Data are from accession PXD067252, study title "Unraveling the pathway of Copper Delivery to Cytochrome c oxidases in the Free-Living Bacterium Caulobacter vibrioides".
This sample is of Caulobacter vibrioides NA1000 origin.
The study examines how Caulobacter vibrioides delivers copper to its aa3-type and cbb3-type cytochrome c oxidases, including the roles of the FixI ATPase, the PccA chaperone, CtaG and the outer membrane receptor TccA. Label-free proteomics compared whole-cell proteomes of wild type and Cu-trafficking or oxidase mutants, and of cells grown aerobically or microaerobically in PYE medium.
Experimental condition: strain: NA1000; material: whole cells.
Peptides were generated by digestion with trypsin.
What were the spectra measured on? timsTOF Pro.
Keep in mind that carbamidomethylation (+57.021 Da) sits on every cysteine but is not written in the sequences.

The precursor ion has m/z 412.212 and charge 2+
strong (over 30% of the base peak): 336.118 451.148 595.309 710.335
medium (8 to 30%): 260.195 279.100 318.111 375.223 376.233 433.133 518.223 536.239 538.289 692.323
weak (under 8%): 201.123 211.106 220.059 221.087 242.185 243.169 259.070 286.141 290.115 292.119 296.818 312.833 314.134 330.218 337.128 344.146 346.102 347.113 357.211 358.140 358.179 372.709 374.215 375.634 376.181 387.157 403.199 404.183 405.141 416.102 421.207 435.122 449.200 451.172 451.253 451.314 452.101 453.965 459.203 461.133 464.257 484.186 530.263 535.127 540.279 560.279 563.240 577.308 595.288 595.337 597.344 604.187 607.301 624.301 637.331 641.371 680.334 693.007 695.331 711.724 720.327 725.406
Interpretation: LDGYDIK - about even; LDGYDLK - about even
Precursor neutral mass: 822.409 Da
Fragment assignments for the leading candidate:
a2	201.123
b2-H2O	211.106
y2-H2O	242.185
y2-NH3	243.169
y2	260.195
b3	286.141
DGY internal	336.118
y3-H2O	357.211
y3	375.223
a4	421.207
b4	449.200
DGYD internal	451.148
y4	538.289
y5-H2O	577.308
y5	595.309
y6-H2O	692.323
y6	710.335